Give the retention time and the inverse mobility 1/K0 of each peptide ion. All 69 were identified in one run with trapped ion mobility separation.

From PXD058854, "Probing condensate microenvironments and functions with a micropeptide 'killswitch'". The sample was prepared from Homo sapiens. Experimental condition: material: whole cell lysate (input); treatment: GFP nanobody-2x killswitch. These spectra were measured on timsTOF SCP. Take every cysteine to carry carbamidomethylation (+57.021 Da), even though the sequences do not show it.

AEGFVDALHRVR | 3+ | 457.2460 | 28.1 min | 0.741
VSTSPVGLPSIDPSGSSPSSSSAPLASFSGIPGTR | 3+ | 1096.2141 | 52.1 min | 1.070
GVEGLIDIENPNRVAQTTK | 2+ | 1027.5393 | 37.4 min | 1.207
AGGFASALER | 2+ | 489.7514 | 27.2 min | 0.822
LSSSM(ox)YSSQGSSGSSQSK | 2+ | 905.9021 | 11.7 min | 1.095
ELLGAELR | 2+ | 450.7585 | 27.7 min | 0.815
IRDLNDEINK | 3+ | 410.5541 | 18.0 min | 0.677
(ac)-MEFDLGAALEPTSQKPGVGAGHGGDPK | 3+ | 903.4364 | 46.9 min | 1.042
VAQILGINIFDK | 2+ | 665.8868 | 51.8 min | 0.968
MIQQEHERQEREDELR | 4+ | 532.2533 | 12.5 min | 0.806
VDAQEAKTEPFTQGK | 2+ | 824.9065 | 18.3 min | 1.068
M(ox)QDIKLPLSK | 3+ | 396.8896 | 28.7 min | 0.766
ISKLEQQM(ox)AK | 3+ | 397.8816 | 15.1 min | 0.718
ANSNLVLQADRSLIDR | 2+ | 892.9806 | 36.8 min | 1.190
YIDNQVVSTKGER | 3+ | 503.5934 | 17.0 min | 0.838
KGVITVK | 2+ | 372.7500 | 13.2 min | 0.745
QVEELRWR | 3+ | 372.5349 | 24.4 min | 0.713
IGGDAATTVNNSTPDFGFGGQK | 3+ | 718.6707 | 35.8 min | 0.960
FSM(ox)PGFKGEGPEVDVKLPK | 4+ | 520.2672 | 41.3 min | 0.853
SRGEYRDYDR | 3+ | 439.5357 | 11.0 min | 0.747
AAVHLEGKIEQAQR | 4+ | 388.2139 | 17.5 min | 0.767
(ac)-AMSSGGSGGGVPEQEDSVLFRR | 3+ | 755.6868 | 37.4 min | 1.005
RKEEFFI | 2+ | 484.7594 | 32.2 min | 0.820
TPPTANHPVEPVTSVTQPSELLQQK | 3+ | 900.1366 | 37.0 min | 1.033
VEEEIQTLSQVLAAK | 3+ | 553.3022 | 46.5 min | 0.812
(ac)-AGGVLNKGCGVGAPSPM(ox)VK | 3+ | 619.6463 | 19.0 min | 0.873
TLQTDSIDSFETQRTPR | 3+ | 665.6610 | 29.5 min | 0.943
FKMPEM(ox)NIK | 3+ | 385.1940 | 33.6 min | 0.728
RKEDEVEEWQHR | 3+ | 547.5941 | 14.1 min | 0.821
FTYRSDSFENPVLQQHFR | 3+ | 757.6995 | 36.5 min | 0.954
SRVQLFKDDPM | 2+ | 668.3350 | 31.0 min | 0.951
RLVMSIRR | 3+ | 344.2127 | 17.5 min | 0.673
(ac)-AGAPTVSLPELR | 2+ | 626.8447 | 44.9 min | 0.976
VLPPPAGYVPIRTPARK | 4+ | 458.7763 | 31.4 min | 0.762
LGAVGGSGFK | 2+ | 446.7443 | 20.8 min | 0.772
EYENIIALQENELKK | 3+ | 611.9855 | 36.7 min | 0.895
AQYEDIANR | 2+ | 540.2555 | 16.8 min | 0.850
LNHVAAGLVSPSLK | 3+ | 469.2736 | 29.6 min | 0.753
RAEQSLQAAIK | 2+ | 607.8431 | 16.9 min | 0.974
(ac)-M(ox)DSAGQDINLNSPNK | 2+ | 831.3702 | 24.9 min | 1.086
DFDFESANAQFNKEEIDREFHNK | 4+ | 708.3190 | 38.0 min | 0.900
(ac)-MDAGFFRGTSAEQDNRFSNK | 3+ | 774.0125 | 37.1 min | 0.996
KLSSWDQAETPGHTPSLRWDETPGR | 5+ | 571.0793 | 33.2 min | 0.889
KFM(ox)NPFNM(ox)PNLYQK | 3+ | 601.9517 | 44.5 min | 0.835
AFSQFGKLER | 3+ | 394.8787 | 25.8 min | 0.731
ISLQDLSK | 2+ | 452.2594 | 30.9 min | 0.792
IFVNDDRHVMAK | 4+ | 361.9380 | 19.3 min | 0.711
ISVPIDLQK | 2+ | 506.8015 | 36.1 min | 0.826
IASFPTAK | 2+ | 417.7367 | 21.5 min | 0.770
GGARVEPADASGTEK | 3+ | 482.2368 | 11.6 min | 0.790
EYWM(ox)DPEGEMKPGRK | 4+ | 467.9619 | 23.7 min | 0.729
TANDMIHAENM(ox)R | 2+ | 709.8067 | 14.8 min | 0.973
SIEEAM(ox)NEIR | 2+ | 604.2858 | 31.3 min | 0.907
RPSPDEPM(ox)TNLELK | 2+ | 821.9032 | 23.2 min | 1.039
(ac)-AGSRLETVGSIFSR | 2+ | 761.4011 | 43.1 min | 1.042
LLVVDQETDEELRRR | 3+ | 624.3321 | 27.7 min | 0.865
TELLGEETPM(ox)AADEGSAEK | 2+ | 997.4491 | 27.9 min | 1.144
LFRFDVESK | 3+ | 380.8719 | 31.7 min | 0.701
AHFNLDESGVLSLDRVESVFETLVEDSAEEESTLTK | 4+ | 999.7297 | 63.7 min | 1.032
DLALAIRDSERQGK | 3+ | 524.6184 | 25.6 min | 0.814
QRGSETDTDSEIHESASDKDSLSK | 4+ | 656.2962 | 14.2 min | 0.898
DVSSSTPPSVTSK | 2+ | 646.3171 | 16.4 min | 0.899
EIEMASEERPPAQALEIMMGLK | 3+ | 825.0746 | 53.7 min | 1.058
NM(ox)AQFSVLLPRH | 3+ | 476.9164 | 35.6 min | 0.773
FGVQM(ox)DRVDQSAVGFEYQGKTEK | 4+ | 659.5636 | 29.7 min | 0.927
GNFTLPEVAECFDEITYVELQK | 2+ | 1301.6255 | 62.0 min | 1.355
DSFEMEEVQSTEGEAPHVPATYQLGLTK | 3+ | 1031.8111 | 43.4 min | 1.059
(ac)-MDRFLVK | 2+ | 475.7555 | 38.2 min | 0.816
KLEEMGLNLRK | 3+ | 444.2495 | 24.1 min | 0.729